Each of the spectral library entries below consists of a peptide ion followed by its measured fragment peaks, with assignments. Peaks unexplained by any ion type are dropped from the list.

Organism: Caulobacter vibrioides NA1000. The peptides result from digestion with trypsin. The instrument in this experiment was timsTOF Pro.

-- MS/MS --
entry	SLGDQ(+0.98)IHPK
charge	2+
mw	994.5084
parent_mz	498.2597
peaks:
244.1618,393 (y2+)
286.1373,1382 (internal LGD)
373.1624,240 (b4+)
381.2218,566 (y3+)
398.2023,389 (y7++)
454.7408,278 (y8++)
494.3027,235 (y4+)
623.3512,576 (y5+)
795.3990,9999 (y7+)
P(correct): 99%

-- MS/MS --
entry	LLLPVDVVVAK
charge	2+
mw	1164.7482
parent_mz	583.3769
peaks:
199.1791,463 (a2+)
218.1481,128 (y2+)
227.1762,419 (b2+)
314.1687,161 (internal VDV)
340.2640,109 (b3+)
365.2333,256 (y7++)
411.2224,484 (internal PVDV)
470.2946,422 (y9++)
510.2875,1352 (internal PVDVV)
515.3484,237 (y5+)
609.3549,531 (internal PVDVVV)
630.3818,1186 (y6+)
729.4469,838 (y7+)
826.5019,9999 (y8+)
939.5836,1828 (y9+)
1052.6580,114 (y10+)
P(correct): 99%

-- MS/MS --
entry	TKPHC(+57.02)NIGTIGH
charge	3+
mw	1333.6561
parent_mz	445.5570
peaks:
213.0943,3755 (y2+)
230.1478,2041 (b2+)
326.1794,5507 (y3+)
484.2539,7509 (y5+)
496.2386,2326 (b9-H2O++)
509.1912,8695 (internal PHC(+57.02)N)
597.3291,3305 (y6+)
608.7980,1999 (y11-NH3++)
711.3770,9999 (y7+)
871.4030,4611 (y8+)
P(correct): 99%

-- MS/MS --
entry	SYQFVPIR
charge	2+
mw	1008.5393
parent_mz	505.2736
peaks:
223.1057,1483 (a2+)
251.0977,474 (b2+)
368.2291,1205 (y3-NH3+)
379.1603,543 (b3+)
385.2499,2486 (y3+)
484.3220,4609 (y4+)
526.2281,487 (b4+)
625.2876,515 (b5+)
631.3923,9999 (y5+)
742.4276,1009 (y6-NH3+)
759.4481,6596 (y6+)
P(correct): 95%

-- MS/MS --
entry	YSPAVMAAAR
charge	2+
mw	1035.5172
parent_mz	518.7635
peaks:
229.1256,222 (y2-NH3+)
251.1003,152 (b2+)
268.1650,149 (internal PAV)
302.1497,228 (internal AVM)
309.6718,208 (y6++)
317.1932,208 (y3+)
388.2297,261 (y4+)
470.2417,172 (internal PAVMA)
500.2504,185 (b5-H2O+)
541.2820,142 (internal PAVMAA)
618.3400,3859 (y6+)
621.3017,185 (a6+)
649.2985,142 (b6+)
689.3716,4023 (y7+)
786.4250,9999 (y8+)
855.4412,165 (y9-H2O+)
873.4619,218 (y9+)
P(correct): 99%